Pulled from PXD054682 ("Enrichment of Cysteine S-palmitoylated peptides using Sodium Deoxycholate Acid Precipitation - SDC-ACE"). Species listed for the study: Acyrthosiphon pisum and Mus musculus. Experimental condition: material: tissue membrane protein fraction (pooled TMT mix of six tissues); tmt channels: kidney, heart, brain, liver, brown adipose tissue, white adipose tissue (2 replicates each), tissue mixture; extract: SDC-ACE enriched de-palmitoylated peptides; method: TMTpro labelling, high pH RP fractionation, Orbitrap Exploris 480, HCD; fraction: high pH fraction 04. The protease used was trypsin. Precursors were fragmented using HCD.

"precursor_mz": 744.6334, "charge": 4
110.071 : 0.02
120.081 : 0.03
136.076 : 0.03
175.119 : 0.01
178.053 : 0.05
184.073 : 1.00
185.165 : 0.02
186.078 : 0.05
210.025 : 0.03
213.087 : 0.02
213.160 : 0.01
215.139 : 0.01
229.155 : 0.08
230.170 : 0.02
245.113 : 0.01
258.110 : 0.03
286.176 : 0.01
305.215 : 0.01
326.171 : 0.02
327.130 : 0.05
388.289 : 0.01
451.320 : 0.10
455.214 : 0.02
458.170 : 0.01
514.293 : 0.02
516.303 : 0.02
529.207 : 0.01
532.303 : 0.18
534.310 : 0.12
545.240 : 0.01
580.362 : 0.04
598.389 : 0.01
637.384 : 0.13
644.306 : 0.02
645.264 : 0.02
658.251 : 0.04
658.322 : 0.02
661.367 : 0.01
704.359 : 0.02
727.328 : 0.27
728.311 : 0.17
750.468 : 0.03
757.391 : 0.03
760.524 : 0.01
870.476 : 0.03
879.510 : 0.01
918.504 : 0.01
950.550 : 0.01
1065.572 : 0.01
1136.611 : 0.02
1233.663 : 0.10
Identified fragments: 185.165 = a2; 213.160 = b2; 305.215 = cleaved tag; 451.320 = y1; 580.362 = y2; 637.384 = y3; 644.306 = b6; 704.359 = y11(2+); 750.468 = y4; 757.391 = b7; 870.476 = b8; 879.510 = y5; 950.550 = y6
Putative peptide: VIEAC(cam)ALLPDLEMLPGGDMAEIGEK(tmtpro) - fairly high, 90%
Chemical formula: C123[13C]7H216N28[15N]2O42S3; Theoretical neutral mass: 2974.5026 Da; Share of listed intensity explained: 15%; Cleavages seen: 11 of 24; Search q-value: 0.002; Measured neutral mass: 2974.504 Da; Order not shown by the fragments: V1-I2, E3-A6, P9-L14, P15-M19